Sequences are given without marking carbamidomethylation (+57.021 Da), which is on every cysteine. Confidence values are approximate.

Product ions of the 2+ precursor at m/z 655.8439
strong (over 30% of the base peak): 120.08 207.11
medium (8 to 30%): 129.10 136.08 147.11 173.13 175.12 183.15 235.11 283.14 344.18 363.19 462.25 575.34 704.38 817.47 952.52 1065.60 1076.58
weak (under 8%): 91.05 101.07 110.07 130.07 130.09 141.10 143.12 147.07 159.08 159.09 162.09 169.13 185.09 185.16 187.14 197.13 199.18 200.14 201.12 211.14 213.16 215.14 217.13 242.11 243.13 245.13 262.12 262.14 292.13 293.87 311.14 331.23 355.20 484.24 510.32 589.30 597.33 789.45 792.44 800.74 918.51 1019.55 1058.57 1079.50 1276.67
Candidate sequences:
1. SFGTTLEIVTDK [firm]
Chemical formula: C58H95N13O21; Explained intensity: 62%; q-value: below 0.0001; Source protein: Eukaryotic peptide chain release factor subunit 1 (G4LVG1); Taxon: Schistosoma mansoni; Measured neutral mass: 1309.673 Da; Order not shown by the fragments: S1-F2
Peak assignments: imm(F) at 120.08, y1-H2O at 129.10, y1-NH3 at 130.09, y1 at 147.11, int. GT at 159.08, int. VT-CO at 173.13, int. IV-CO at 185.16, int. TL-CO at 187.14, int. TL-H2O at 197.13, int. VT at 201.12, a2 at 207.11, int. IV at 213.16, int. TL at 215.14, b2 at 235.11, int. LE at 243.13, y2 at 262.14, b3 at 292.13, y6-NH3^2 at 344.18, y3 at 363.19, y4 at 462.25, y5 at 575.34, y6 at 704.38, y7 at 817.47, y8 at 918.51, y9 at 1019.55, y10-H2O at 1058.57, y10 at 1076.58

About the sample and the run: Sample origin: Schistosoma mansoni. Sample conditions: material: esophageal fragment of adult worm; time: adult, 45 days after mouse infection. Digested with trypsin. Instrument | Q Exactive HF.